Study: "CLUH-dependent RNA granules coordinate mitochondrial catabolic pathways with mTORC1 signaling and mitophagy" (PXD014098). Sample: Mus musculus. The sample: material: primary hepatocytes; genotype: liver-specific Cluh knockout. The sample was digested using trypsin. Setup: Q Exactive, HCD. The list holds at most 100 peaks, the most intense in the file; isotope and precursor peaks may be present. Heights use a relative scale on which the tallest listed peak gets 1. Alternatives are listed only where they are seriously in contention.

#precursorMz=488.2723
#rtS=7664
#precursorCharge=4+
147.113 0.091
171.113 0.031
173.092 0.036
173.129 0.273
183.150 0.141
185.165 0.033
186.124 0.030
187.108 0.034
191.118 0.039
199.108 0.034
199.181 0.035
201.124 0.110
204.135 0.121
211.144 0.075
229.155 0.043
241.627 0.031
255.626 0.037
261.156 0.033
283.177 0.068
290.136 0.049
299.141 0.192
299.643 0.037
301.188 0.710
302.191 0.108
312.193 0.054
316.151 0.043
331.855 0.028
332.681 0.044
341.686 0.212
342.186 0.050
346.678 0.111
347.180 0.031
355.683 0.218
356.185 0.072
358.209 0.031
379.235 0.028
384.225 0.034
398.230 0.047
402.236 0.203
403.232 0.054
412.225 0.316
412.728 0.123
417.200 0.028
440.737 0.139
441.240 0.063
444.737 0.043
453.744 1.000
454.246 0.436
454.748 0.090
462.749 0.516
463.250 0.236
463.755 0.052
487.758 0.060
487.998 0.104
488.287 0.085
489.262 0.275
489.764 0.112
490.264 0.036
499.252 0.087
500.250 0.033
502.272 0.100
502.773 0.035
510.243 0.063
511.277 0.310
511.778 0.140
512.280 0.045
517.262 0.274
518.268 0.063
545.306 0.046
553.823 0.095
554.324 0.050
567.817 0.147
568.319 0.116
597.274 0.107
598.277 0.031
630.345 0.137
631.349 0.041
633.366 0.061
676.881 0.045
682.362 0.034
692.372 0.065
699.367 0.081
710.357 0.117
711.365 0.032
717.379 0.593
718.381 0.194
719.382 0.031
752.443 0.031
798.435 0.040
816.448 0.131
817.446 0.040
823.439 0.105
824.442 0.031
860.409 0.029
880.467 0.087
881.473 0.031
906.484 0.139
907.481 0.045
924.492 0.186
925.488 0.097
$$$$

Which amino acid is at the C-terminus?
Lysine, written K.

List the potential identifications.
RESHSILTPLVSLDTPGK
Reliability: confident

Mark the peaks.
453.744 → b8-H2O++
301.188 → y3
717.379 → y7
462.749 → b8++
454.246 → b8-H2O++ isotope
412.225 → b7++
511.277 → b9++
517.262 → y5
173.129 → internal SI-CO
463.250 → b8++ isotope
355.683 → b6++
402.236 → y4
718.381 → y7 isotope
299.141 → b5++
924.492 → b8
567.817 → b10++
183.150 → internal PL-CO
511.778 → b9++ isotope
906.484 → b8-H2O
630.345 → y6
816.448 → y8
412.728 → b7++ isotope
204.135 → y2
710.357 → b6
568.319 → b10++ isotope
346.678 → b6-H2O++
201.124 → internal SI
302.191 → y3 isotope
597.274 → b5
823.439 → b7
502.272 → b9-H2O++
925.488 → b8 isotope
147.113 → y1
454.748 → b8-H2O++ 2nd isotope
499.252 → y5-H2O
699.367 → y7-H2O
211.144 → internal PL
356.185 → b6++ isotope
283.177 → y3-H2O
518.268 → y5 isotope
510.243 → b4
312.193 → internal LTP
463.755 → b8++ 2nd isotope
290.136 → b5-H2O++
907.481 → b8-H2O isotope
512.280 → b9++ 2nd isotope
316.151 → internal SLD
631.349 → y6 isotope
817.446 → y8 isotope
798.435 → y8-H2O
299.643 → b5++ isotope
255.626 → b4++
502.773 → b9-H2O++ isotope
384.225 → y4-H2O
199.108 → internal TP
187.108 → y2-NH3
682.362 → a6
711.365 → b6 isotope
824.442 → b7 isotope
598.277 → b5 isotope
347.180 → b6-H2O++ isotope
719.382 → y7 2nd isotope
171.113 → internal TP-CO
186.124 → y2-H2O
417.200 → internal SLDT